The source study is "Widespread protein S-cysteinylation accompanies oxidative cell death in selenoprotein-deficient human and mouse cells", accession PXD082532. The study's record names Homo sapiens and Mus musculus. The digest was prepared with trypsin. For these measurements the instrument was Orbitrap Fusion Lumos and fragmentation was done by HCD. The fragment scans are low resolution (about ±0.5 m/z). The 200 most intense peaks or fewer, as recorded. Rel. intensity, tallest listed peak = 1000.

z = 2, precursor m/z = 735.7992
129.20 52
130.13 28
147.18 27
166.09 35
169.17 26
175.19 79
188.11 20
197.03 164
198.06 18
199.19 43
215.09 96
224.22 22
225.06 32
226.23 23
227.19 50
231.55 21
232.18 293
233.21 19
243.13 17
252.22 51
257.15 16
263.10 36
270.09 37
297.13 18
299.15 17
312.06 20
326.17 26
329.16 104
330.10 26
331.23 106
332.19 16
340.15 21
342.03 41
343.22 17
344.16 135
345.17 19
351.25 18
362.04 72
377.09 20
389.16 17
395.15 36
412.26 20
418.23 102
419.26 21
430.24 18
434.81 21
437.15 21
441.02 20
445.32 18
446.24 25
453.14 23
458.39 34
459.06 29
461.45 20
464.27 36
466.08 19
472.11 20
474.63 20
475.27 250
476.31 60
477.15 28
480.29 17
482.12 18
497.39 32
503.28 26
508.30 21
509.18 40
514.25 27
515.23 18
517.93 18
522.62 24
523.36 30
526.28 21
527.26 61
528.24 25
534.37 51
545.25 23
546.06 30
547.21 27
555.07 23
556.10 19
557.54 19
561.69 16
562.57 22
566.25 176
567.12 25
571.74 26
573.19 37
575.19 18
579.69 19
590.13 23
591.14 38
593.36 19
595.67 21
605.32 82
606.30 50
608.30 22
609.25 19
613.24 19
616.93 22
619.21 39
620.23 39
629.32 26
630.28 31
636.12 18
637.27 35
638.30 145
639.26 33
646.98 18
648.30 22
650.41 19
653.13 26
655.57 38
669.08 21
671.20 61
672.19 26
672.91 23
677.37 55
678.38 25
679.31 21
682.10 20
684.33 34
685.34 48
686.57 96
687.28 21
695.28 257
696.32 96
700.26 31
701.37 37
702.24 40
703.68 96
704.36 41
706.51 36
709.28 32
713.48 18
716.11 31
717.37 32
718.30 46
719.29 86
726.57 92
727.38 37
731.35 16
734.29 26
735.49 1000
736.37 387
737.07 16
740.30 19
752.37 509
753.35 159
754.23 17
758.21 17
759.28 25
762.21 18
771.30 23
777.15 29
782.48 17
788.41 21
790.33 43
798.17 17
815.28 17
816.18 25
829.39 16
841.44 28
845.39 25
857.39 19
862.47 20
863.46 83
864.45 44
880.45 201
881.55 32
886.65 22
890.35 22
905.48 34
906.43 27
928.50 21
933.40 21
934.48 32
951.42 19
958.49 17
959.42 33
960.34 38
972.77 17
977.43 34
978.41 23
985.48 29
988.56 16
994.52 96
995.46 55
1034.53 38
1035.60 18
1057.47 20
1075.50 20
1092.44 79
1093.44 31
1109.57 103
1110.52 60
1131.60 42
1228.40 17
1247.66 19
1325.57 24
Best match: [Acetyl]-DGM[Oxidation]DNQGGYGSVGR (65%)
Neutral mass: 1469.584 Da
Assigned peaks:
y1	175.19
y2	232.18
y3	331.23
y4	418.23
y5	475.27
y6	638.30
y7	695.28
y8	752.37
y9	880.45
y10	994.52
y11	1109.57
b2	215.09
b3	362.04
b5	591.14
b6	719.29
y7-H2O	677.37
y9-H2O	862.47
y9-NH3	863.46
y11-NH3	1092.44
b2-H2O	197.03
b3-H2O	344.16
b5-H2O	573.19
b6-NH3	702.24
b7-NH3	759.28
b8-H2O	815.28
y4 iso1	419.26
y5 iso1	476.31
y6 iso1	639.26
y7 iso1	696.32
y8 iso1	753.35
y9-NH3 iso1	864.45
y9 iso1	881.55
y10 iso1	995.46
y11-NH3 iso1	1093.44
y11 iso1	1110.52